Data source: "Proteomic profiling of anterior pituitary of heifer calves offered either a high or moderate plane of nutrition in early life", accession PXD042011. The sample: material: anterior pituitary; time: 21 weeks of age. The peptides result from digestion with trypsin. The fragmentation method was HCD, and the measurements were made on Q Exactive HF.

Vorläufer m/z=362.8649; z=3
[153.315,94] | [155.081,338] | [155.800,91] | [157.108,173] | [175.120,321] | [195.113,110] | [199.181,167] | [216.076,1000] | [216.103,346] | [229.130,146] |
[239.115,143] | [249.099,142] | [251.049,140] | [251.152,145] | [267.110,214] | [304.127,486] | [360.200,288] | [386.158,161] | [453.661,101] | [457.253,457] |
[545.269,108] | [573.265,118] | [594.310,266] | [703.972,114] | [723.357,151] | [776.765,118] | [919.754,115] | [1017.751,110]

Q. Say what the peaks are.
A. [(457.253, "y4"), (175.120, "y1"), (360.200, "y3"), (594.310, "y5"), (157.108, "y1-H2O"), (199.181, "a2"), (723.357, "y6"), (229.130, "y4++")]

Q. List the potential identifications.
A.
  LLHEHPNAR: secure

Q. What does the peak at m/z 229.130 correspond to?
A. m/z 229.130 corresponds to y4++, i.e. the last 4 residues (PNAR), charge 2+.